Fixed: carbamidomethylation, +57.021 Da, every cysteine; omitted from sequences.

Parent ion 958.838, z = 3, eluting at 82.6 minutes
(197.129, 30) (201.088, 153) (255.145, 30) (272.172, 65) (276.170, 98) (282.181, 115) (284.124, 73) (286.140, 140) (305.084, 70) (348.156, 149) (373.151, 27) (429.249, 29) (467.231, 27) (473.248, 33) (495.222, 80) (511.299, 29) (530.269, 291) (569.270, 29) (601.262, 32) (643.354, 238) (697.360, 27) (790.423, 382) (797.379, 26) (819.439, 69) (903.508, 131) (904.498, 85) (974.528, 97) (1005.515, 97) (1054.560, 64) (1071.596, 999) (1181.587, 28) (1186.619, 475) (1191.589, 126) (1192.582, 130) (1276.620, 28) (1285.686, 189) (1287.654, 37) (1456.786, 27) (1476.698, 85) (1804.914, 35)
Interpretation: AEFFKPVWGEIDGLVDPALFIGNSPR
Confidence: almost certain
Chemical formula: C136H200N32O37
Theoretical neutral mass: 2873.4752 Da
Bonds covered: 17 of 25
Precursor neutral mass: 2873.492 Da
Order not shown by the fragments: A1-E2, K5-V7, G9-E10, I11-G13, N23-S24, P25-R26
Peak identities: y2 = 272.172, y4 = 473.248, y5 = 530.269, y6 = 643.354, y7 = 790.423, y8 = 903.508, y9 = 974.528, y10 = 1071.596, y11 = 1186.619, y12 = 1285.686, b2 = 201.088, b3 = 348.156, b4 = 495.222, b7 = 819.439, b8 = 1005.515, b10 = 1191.589, b13 = 1476.698, y2-NH3 = 255.145, y10-NH3 = 1054.560, b11-NH3 = 1287.654, a4 = 467.231, internal-PV = 197.129, internal-FK = 276.170, internal-PAL = 282.181, internal-DPA = 284.124, internal-IDG = 286.140, internal-WGE = 373.151, internal-PALF = 429.249, internal-PVWGE = 569.270

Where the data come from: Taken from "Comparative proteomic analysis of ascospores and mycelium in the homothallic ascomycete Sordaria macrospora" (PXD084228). organism=Sordaria macrospora. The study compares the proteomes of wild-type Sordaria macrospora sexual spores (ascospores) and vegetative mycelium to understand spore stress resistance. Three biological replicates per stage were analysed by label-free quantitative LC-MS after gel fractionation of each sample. Mycelium (liquid SWG, 4 days) or ascospores (solid SWG, 9-12 days) ground in liquid nitrogen, lysed; 12% SDS-PAGE lanes cut into 6 slices, in-gel digestion, C18 STAGE tips; nanoLC C18 on Q Exactive HF, data-dependent top-10 HCD. The sample: genotype: wild type; medium: SWG medium. Digestion enzyme: trypsin. The mass spectrometer used was Q Exactive HF, with HCD as the fragmentation method.